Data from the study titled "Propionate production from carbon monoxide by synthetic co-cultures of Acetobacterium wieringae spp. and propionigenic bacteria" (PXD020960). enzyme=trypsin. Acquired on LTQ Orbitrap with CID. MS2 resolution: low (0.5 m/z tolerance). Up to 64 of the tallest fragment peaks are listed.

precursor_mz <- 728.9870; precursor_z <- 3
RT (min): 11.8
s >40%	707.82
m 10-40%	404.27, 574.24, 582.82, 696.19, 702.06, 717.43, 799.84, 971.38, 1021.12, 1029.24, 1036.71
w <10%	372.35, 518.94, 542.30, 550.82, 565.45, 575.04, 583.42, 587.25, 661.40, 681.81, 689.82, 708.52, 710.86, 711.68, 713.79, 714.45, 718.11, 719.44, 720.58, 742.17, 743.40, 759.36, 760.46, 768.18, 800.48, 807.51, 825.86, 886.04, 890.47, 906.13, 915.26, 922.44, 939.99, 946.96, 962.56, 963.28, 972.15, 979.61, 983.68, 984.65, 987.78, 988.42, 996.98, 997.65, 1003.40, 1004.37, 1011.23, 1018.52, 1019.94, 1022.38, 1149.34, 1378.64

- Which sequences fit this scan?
  KDGNGDGDFDQGGDGSQM(+15.99)IKK (prob. 0.99)

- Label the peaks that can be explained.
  {"807.51": "y7", "404.27": "y7++", "922.44": "y8", "979.61": "y9", "1036.71": "y10", "518.94": "y10++", "582.82": "y11++", "799.84": "y15++", "886.04": "y17++", "971.38": "y19++", "1029.24": "y20++", "587.25": "b6", "759.36": "b8", "1378.64": "b14", "689.82": "b14++", "825.86": "b17++", "1003.40": "b10-H2O", "574.24": "y11-H2O++ or y11-NH3++", "760.46": "b8 13C"}